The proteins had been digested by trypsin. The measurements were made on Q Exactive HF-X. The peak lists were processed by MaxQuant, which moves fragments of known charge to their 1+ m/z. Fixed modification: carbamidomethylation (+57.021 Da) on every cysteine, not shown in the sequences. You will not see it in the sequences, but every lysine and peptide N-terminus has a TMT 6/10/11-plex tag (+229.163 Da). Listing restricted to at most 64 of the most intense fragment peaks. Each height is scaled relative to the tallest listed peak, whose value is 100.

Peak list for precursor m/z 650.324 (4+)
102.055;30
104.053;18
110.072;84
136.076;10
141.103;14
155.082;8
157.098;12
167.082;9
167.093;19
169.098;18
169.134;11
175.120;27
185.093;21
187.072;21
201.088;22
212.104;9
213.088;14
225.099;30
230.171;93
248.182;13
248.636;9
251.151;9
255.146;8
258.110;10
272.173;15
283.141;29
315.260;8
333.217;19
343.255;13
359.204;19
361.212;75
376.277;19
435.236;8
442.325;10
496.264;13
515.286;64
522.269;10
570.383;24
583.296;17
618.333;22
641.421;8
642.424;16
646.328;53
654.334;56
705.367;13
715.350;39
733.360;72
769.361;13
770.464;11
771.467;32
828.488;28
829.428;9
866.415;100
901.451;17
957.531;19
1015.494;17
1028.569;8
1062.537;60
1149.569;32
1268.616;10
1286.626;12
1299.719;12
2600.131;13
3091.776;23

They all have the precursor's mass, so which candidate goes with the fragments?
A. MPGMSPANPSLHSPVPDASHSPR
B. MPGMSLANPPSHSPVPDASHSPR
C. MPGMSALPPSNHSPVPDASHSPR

A
Ion types: b and y; matched: 18 for A, 16 for B and 16 for C.

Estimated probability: 0.99
Assignments: immonium M 104.05 | immonium H 110.07 | internal PA-CO 141.10 | internal PG 155.08 | internal SP-CO 157.10 | internal SP-H2O 167.08 | internal PA 169.10 | y1 175.12 | internal SP 185.09 | internal DA 187.07 | internal NP 212.10 | internal PD 213.09 | internal HS 225.10 | cleaved tag 230.17 | y4²⁺ 248.64 | internal LH 251.15 | y2-NH3 255.15 | y2 272.17 | internal PAN 283.14 | a1 333.22 | y3 359.20 | b1 361.21 | internal PSLH 435.24 | y4 496.26 | b3 515.29 | internal PSLHS 522.27 | y5 583.30 | a4 618.33 | b4 646.33 | y6 654.33 | a5 705.37 | b5-H2O 715.35 | b5 733.36 | y7 769.36 | y8 866.42 | b7 901.45 | b8 1015.49 | y10 1062.54 | y11 1149.57 | y12-H2O 1268.62 | y12 1286.63